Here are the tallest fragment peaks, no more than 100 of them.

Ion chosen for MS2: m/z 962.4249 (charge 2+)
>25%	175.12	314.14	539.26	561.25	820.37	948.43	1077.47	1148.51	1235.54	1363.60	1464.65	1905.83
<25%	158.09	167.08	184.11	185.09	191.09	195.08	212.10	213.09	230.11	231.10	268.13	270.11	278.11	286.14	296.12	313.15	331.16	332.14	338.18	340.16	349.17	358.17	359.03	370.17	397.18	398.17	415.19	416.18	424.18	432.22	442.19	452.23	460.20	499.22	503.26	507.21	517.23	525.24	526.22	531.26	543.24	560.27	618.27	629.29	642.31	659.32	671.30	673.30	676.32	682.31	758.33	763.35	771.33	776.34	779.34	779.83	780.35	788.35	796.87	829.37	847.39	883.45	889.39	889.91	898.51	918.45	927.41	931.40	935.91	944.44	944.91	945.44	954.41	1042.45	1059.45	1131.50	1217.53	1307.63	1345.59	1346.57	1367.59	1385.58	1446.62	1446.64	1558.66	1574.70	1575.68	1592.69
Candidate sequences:
* (+42.01)-STTQTQSAEQGSHSNYR: almost certain, 99%
Molecular formula: C76H118N26O33; Error: -0.1 ppm; Explained intensity: 75%; Species: Streptomyces rimosus; Residues whose order the peaks leave open: S1-T2
Fragment assignments: 1235.54 [y11]; 1464.65 [y13]; 1363.60 [y12]; 1077.47 [y9]; 820.37 [y7]; 948.43 [y8]; 314.14 [b3-H2O]; 1148.51 [y10]; 539.26 [y4]; 175.12 [y1]; 561.25 [b5]; 1346.57 [y12-NH3]; 676.32 [y5]; 543.24 [b5-H2O]; 332.14 [b3]; 230.11 [internal TQ]; 213.09 [b2-H2O]; 331.16 [internal TTQ]; 442.19 [b4-H2O]; 452.23 [y3]; 763.35 [y6]; 338.18 [y2]; 460.20 [b4]; 1217.53 [y11-H2O]; 1575.68 [y14-NH3]; 776.34 [b7]; 313.15 [internal TTQ-H2O]; 212.10 [internal TQ-H2O]; 1059.45 [y9-H2O]; 618.27 [y11²⁺]; 758.33 [b7-H2O]; 847.39 [b8]; 682.31 [y12²⁺]; 1446.64 [y13-H2O]; 231.10 [b2]; 340.16 [internal QTQ-H2O]; 931.40 [y8-NH3]; 158.09 [y1-NH3]; 278.11 [internal NY]; 671.30 [b6-H2O]; 829.37 [b8-H2O]; 358.17 [internal QTQ]; 889.39 [y16-NH3²⁺]; 1574.70 [y14-H2O]; 416.18 [internal QSAE]; 1345.59 [y12-H2O]; 673.30 [y12-H2O²⁺]; 1367.59 [b13-H2O]

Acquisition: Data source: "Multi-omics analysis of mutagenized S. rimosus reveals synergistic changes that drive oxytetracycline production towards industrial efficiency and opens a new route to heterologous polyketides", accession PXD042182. The material is from Streptomyces rimosus subsp. rimosus. Conditions of this sample: material: cells. Enzyme: trypsin. Analysis was carried out on Q Exactive HF. Fragment peaks have been charge-reduced to 1+ wherever their charge could be determined.